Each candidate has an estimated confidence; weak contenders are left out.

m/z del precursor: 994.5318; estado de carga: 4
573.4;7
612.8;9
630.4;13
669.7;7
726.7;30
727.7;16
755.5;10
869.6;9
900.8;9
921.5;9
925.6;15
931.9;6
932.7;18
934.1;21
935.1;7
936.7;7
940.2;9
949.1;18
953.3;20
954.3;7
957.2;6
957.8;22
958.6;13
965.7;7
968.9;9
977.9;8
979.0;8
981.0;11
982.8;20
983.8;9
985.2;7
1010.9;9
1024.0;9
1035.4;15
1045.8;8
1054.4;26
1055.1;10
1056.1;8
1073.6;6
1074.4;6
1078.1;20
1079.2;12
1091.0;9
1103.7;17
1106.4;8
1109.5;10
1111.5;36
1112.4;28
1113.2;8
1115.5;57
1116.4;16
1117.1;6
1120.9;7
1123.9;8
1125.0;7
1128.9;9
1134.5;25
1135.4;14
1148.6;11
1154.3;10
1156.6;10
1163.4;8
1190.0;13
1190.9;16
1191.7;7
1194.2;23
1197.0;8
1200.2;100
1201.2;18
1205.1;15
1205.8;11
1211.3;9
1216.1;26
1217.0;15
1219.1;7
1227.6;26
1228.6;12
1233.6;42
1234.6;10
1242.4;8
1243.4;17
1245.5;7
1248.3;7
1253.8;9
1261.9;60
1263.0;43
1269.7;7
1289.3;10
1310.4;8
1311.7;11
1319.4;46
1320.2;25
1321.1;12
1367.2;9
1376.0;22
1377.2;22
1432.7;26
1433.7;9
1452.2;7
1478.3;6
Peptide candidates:
1. GSALGKQLNLKLLDNWDSVTSTFSKLREQLGPVTQE via the M+2 peak, fairly confident
2. GSALGKQLNLKLLDN(+0.98)WDSVTSTFSKLREQLGPVTQE via the M+1 peak, doubtful
The extra dalton could be deamidation or an isotope peak.
Calculated mass: 3972.0956 Da | Matched intensity: 25% | Backbone bonds with an ion: 11 of 35 | Protein match: Apolipoprotein A-I (APOA1, P02647) | Location: 59-94 | Neutral mass: 3974.098 Da (M+2 peak) | Residues whose order the peaks leave open: G1-L8, L10-L12, N15-D17, S18-K25, R27-L30, P32-T34, Q35-E36
Fragment ions, assuming the first: {"573.4": "y5", "630.4": "y6", "726.7": "b14(2+)", "755.5": "b8", "869.6": "b9", "1054.4": "y19(2+)", "1111.5": "y20(2+) or y29(3+)", "1115.5": "b30(3+)", "1156.6": "y10", "1233.6": "b34(3+)", "1261.9": "y22(2+)", "1269.7": "y11", "1319.4": "y23(2+)", "1376.0": "y24(2+)", "1478.3": "b27-H2O(2+)"}

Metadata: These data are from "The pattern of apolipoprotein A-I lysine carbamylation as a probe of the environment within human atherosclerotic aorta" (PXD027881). Species sampled: Homo sapiens. Digestion enzyme: Glu-C. How were the spectra acquired? On Orbitrap Fusion Lumos, using CID. The fragment scans are low resolution (about ±0.5 m/z).